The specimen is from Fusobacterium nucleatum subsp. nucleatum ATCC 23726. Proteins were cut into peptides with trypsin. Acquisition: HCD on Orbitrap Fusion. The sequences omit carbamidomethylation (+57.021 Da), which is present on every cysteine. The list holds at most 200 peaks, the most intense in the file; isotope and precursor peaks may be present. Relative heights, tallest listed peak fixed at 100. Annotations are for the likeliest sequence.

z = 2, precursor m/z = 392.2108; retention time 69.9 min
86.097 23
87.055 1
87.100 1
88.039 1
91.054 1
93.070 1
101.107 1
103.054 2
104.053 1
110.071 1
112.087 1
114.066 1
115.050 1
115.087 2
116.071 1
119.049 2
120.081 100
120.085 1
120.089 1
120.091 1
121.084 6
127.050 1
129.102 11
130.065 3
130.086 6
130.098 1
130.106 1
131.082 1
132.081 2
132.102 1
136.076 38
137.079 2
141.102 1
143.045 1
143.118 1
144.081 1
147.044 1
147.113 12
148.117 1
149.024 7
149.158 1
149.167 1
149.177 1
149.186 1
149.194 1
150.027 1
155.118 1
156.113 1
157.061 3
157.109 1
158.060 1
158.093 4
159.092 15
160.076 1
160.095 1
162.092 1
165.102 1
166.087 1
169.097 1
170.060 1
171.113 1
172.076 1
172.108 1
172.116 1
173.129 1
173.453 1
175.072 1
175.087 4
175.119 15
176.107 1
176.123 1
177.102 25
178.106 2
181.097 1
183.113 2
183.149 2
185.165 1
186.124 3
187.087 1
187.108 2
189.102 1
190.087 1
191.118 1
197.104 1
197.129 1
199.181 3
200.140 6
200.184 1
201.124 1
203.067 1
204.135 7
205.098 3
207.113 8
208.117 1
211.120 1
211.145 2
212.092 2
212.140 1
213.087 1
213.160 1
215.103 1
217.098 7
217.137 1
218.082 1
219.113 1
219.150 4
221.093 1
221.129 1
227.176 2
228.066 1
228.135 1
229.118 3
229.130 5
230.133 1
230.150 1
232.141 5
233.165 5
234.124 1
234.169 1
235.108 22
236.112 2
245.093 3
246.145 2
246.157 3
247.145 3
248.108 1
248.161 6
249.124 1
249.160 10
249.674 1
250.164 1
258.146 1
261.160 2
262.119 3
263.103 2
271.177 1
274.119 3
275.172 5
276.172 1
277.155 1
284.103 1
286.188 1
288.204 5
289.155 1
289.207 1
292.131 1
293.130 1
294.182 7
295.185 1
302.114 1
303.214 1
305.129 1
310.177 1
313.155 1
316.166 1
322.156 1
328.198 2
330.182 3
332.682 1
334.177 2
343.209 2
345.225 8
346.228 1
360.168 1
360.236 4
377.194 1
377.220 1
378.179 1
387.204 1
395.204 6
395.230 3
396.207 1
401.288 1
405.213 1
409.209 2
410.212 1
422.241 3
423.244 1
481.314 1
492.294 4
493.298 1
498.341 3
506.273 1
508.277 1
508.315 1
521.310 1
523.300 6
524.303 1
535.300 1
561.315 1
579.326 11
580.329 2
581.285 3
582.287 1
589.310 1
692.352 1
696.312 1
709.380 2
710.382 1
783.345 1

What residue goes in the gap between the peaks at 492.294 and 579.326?
A residue mass of 87.032, that of serine (S), matches the observed gap of 87.032.

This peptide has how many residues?
7 residues.

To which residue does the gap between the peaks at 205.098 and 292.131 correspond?
The residue matching the gap of 87.033 is serine (S), residue mass 87.032.

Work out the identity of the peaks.
175.119 y1 +R | 246.157 y2 +A | 345.225 y3 +V | 492.294 y4 +F | 579.326 y5 +S | 205.098 b2 +GF | 292.131 b3 +S | 157.109 y1-H2O | 158.093 y1-NH3 | 229.130 y2-NH3 | 328.198 y3-NH3 | 561.315 y5-H2O | 187.087 b2-H2O | 274.119 b3-H2O | 177.102 a2 | 316.166 internal-SFV-H2O | 334.177 internal-SFV | 405.213 internal-SFVA | 112.087 immonium R-NH3 | 120.081 immonium F | 176.123 y1 13C | 178.106 a2 13C | 230.133 y2-NH3 13C | 346.228 y3 13C | 493.298 y4 13C | 580.329 y5 13C

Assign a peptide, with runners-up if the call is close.
- GFSFVAR (confident, 98%)

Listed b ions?
b2 and b3.

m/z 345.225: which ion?
m/z 345.225 is due to y3, that is, the last 3 residues (VAR), charge 1+.

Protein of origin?
DUF1016 domain-containing protein (HMPREF0397_0487, D5RBA2), residues 212 to 218.

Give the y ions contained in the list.
y1, y2, y3, y4 and y5.